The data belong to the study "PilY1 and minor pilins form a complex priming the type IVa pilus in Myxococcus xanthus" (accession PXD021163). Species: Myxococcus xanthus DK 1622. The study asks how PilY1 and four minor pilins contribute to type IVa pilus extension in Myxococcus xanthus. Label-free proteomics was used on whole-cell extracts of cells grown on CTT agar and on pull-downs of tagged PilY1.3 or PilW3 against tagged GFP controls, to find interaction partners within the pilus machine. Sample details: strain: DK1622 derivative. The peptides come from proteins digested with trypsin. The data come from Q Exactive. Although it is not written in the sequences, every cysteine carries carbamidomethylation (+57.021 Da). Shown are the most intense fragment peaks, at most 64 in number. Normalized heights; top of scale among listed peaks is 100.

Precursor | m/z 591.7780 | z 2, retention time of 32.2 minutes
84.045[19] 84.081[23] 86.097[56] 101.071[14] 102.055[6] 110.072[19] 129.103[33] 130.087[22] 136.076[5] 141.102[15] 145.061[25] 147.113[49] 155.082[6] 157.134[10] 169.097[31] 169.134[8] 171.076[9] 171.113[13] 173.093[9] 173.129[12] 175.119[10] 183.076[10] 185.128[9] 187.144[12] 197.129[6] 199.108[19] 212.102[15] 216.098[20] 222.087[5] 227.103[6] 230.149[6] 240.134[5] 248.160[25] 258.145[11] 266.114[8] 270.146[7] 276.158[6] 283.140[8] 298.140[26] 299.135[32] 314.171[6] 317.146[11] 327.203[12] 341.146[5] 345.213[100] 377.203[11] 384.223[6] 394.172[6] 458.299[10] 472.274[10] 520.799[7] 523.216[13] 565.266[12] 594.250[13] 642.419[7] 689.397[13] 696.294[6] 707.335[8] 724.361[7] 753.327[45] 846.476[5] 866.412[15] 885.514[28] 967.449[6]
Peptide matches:
1. SGATIGMGMTEK, 99%
Modified residues: none
Calculated monoisotopic mass: 1181.5420 Da
Error: -0.5 ppm
Backbone bonds with an ion: 8 of 11
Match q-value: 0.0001
From protein: Acyl-CoA dehydrogenase (MXAN_7311, Q1CVZ9)
Protein positions: 181-192
Taxon: Myxococcus xanthus
Observed mass: 1181.541 Da
Order not shown by the fragments: S1-G2, G6-M7, G8-M9
What each peak is: {"Imm-E-H2O": 84.05, "Imm-K-NH3": 84.08, "Imm-L/I": 86.10, "Imm-E": 102.06, "y1-H2O": 129.10, "y1-NH3": 130.09, "b2": 145.06, "y1": 147.11, "b3": 216.10, "y2-H2O": 258.15, "y2": 276.16, "b4-H2O": 299.14, "b4": 317.15, "y3": 377.20, "y5": 565.27, "y7": 753.33, "y8": 866.41}